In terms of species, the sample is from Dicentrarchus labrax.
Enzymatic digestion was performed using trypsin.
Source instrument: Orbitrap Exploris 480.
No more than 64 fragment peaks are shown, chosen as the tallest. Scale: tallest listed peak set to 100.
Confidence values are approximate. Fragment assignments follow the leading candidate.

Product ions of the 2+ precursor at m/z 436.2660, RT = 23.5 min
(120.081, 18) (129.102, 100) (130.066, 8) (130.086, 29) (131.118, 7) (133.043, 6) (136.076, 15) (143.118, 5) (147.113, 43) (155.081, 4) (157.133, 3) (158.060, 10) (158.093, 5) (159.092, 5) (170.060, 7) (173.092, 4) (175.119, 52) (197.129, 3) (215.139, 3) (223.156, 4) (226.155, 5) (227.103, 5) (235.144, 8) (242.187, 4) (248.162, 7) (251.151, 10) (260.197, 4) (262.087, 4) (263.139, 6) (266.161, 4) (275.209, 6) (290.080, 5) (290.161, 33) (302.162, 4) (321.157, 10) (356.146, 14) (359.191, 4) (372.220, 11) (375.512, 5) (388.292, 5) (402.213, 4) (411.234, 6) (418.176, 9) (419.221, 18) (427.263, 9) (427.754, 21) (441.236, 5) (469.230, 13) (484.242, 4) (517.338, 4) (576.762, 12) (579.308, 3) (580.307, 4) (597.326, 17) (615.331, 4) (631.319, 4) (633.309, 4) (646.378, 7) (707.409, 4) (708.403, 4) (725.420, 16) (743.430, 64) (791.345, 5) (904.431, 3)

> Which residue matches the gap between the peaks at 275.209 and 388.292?
Between the peaks lies a gap of 113.083, matching leucine or isoleucine (L/I), for which the residue mass is 113.084.

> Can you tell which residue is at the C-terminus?
It is lysine (K).

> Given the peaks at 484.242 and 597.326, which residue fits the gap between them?
The gap equals 113.084 and corresponds to leucine or isoleucine (L/I), which has a residue mass of 113.084.

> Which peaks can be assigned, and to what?
| m/z | ion |
|---|---|
| 129.102 | y1-18 |
| 130.086 | y1-17 |
| 147.113 | y1 |
| 226.155 | b2 |
| 275.209 | y2 |
| 290.161 | b5-18^2 |
| 356.146 | internal-PEE |
| 372.220 | y6^2 |
| 388.292 | y3 |
| 427.263 | precursor-18^2 |
| 427.754 | precursor-17^2 |
| 469.230 | internal-PEEL |
| 484.242 | b4 |
| 517.338 | y4 |
| 597.326 | b5 |
| 646.378 | y5 |
| 707.409 | b6-18 |
| 725.420 | b6 |
| 743.430 | y6 |

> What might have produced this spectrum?
KPEELKK (prob. 99%)